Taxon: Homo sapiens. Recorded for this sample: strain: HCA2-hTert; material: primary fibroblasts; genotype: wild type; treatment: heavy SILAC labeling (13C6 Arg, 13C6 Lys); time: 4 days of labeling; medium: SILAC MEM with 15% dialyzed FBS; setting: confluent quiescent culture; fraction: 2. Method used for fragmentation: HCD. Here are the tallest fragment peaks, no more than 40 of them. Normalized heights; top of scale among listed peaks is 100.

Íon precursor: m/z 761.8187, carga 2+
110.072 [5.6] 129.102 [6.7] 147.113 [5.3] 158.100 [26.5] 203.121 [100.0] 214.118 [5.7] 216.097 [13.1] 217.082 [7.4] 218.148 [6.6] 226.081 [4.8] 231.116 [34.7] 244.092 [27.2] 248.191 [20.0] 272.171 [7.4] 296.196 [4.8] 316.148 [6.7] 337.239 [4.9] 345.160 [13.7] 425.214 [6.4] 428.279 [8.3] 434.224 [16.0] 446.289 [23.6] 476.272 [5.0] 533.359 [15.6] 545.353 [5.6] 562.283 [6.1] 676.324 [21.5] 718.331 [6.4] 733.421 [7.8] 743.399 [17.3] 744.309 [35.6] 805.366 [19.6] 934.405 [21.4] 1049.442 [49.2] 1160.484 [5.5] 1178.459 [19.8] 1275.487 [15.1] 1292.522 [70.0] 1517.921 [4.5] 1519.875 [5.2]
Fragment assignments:
129.10 y1-H2O
147.11 y1
203.12 a2
214.12 VN internal
216.10 NE-CO internal
217.08 DT internal
218.15 y2
226.08 NE-H2O internal
231.12 b2
244.09 NE internal
345.16 b3
434.22 y4
562.28 y5
676.32 y6
805.37 y7
934.41 y8
1049.44 y9
1160.48 y10-H2O
1275.49 y11-NH3
1292.52 y11
Leading candidate: MVNEDEENQDTAK, firm
Modifications: none; Cleavages seen: 10 of 12; Taxon: Homo sapiens; Stretches of unproven order: M1-V2, D10-T11